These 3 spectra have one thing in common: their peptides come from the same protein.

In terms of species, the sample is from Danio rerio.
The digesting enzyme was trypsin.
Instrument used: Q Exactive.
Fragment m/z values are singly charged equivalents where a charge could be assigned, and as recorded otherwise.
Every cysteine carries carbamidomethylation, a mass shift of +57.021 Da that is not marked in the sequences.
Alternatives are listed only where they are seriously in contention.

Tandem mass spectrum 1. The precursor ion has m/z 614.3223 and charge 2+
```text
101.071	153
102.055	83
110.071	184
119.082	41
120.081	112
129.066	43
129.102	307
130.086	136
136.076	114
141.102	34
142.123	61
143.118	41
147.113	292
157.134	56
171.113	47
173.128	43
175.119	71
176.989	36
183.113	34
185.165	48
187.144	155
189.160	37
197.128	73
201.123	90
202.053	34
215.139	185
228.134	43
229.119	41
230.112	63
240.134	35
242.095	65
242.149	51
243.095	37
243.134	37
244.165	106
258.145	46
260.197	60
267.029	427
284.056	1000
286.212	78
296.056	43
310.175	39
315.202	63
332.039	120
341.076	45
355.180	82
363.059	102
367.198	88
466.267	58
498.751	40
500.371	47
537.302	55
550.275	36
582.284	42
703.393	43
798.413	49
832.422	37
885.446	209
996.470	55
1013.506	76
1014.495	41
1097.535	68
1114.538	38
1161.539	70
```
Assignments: 147.11 -> y1 +K, 310.18 -> y2 +Y, 367.20 -> y3 +G, 466.27 -> y4 +V, 537.30 -> y5 +A, 798.41 -> y7 +NF, 885.45 -> y8 +S, 1013.51 -> y9 +Q, 215.14 -> b2 +IT, 129.10 -> y1-H2O, 130.09 -> y1-NH3, 996.47 -> y9-NH3, 1097.54 -> y10-NH3, 197.13 -> b2-H2O, 187.14 -> a2, 315.20 -> a3, 228.13 -> internal AVG, 101.07 -> immonium Q, 120.08 -> immonium F, 136.08 -> immonium Y
Interpretation: ITQSNFAVGYK
Conf.: firm

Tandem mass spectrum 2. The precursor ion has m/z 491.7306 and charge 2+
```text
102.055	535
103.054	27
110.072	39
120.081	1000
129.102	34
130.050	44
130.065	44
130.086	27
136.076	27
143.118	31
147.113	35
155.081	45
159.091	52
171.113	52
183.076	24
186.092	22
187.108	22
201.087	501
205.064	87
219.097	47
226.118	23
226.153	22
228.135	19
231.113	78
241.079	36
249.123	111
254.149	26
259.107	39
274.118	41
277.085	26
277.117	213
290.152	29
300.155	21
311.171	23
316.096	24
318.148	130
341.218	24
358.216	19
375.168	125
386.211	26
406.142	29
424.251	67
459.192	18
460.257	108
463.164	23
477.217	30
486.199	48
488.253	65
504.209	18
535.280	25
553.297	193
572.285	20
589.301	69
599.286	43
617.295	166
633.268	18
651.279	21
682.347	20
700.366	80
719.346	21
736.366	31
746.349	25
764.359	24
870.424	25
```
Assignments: 219.10 -> y2 +EA, 205.06 -> b2 +M[Oxidation]G, 318.15 -> b3 +L, 375.17 -> b4 +G, 488.25 -> b5 +L, 617.30 -> b6 +E, 764.36 -> b7 +F, 201.09 -> y2-H2O, 254.15 -> b3-CH4SO, 311.17 -> b4-CH4SO, 553.30 -> b6-CH4SO, 599.29 -> b6-H2O, 700.37 -> b7-CH4SO, 746.35 -> b7-H2O, 290.15 -> a3, 460.26 -> a5, 589.30 -> a6, 736.37 -> a7, 143.12 -> internal GL-CO, 171.11 -> internal GL, 228.14 -> internal GLG, 249.12 -> internal EF-CO, 259.11 -> internal EF-H2O, 277.12 -> internal EF, 300.16 -> internal GLE, 341.22 -> internal GLGL, 102.06 -> immonium E, 120.08 -> immonium F
Interpretation: M[Oxidation]GLGLEFEA
Conf.: firm

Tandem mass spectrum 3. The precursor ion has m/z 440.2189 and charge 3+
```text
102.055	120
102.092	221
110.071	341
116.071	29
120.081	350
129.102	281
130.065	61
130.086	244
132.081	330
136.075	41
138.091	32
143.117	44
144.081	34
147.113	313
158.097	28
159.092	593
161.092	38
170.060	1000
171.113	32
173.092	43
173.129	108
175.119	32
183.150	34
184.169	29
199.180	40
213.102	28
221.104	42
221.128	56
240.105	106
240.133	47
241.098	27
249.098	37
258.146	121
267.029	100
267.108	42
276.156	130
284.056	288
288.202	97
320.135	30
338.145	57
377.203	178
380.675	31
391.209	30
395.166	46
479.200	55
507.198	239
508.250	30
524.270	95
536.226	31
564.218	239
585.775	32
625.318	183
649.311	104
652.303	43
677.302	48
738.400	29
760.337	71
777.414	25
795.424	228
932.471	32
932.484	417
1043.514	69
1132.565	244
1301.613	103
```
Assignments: 147.11 -> y1 +K, 276.16 -> y2 +E, 377.20 -> y3 +T, 524.27 -> y4 +F, 625.32 -> y5 +T, 738.40 -> y6 +L, 795.42 -> y7 +G, 932.48 -> y8 +H, 1132.57 -> y10 +AE, 129.10 -> y1-H2O, 130.09 -> y1-NH3, 258.15 -> y2-H2O, 777.41 -> y7-H2O, 143.12 -> internal GL-CO, 171.11 -> internal GL, 249.10 -> internal EH-H2O, 267.11 -> internal EH, 320.14 -> internal AEH-H2O, 338.15 -> internal AEH, 395.17 -> internal AEHG, 102.06 -> immonium E, 110.07 -> immonium H, 120.08 -> immonium F, 159.09 -> immonium W
Interpretation: WAEHGLTFTEK
Conf.: firm

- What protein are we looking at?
  Non-selective voltage-gated ion channel VDAC1 (vdac1, Q6NWC1).

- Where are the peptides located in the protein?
  WAEHGLTFTEK (64-74), ITQSNFAVGYK (164-174), MGLGLEFEA (275-283).

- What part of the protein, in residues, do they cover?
  Sequence coverage is 11% (31 of 283 residues).